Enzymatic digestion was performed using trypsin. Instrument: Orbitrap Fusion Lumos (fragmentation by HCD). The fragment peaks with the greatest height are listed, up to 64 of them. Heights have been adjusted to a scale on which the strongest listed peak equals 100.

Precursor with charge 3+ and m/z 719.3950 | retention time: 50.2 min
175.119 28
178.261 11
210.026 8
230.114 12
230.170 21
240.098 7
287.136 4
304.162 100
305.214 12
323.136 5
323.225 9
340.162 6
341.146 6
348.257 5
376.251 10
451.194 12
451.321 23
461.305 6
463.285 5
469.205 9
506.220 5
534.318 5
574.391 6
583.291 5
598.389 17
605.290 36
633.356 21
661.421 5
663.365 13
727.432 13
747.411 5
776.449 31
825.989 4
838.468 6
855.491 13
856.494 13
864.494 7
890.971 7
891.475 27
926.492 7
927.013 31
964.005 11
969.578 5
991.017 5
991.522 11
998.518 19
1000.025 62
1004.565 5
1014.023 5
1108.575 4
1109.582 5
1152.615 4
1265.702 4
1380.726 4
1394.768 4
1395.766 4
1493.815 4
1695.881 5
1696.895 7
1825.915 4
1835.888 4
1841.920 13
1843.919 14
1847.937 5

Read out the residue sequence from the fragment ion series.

The neutral mass is 2155.163 Da for the 3+ precursor at m/z 719.3950.

y ions, from the C-terminus, starting at water plus a proton (19.018):
y1 175.119: +156.101 = R
y2 304.162: +129.043 = E
y4 506.220: +202.058 = a gap consistent with A + M, or D + S
y5 605.290: +99.070 = V
y7 1152.615: +547.325 = a gap consistent with D + K(+304.21)
y8 1265.702: +113.087 = L/I
y9 1380.726: +115.024 = D
y10 1493.815: +113.089 = L/I
The gap from the last y ion to the whole peptide (MH+) is 662.36, which corresponds to a gap of unknown composition

b ions, from the N-terminus, starting at a proton (1.007):
b1 376.251: +375.244 = A with the terminal +304.21
b2 463.285: +87.034 = S
b3 534.318: +71.033 = A
b4 663.365: +129.047 = E
b5 776.449: +113.084 = L/I
b6 891.475: +115.026 = D
b7 1004.565: +113.090 = L/I

Combined: [TMTpro]-ASAELDL(547.325 Da)V(202.058 Da)ER. These steps give only the mass of each gap. Leu and Ile weigh the same, so both are written L.

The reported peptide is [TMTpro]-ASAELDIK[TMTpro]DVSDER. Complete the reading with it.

547.325 Da is K[TMTpro]D, whose residues add up to 547.329.
202.058 Da is SD, whose residues add up to 202.059.
Whole peptide: calculated 2155.162 Da, measured 2155.163.

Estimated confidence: near certain
Peak annotations: y1 (175.119), y2-NH3 (287.136), y2 (304.162), tag ion (305.214), a1 (348.257), b1 (376.251), b2 (463.285), y4 (506.220), b3 (534.318), y5 (605.290), y8++ (633.356), internal DIK[TMTpro] (661.421), b4 (663.365), y10++ (747.411), b5 (776.449), b10++ (825.989), y13++ (890.971), b6 (891.475), b12++ (927.013), b7 (1004.565), y7 (1152.615), y8 (1265.702), y9 (1380.726), y10 (1493.815)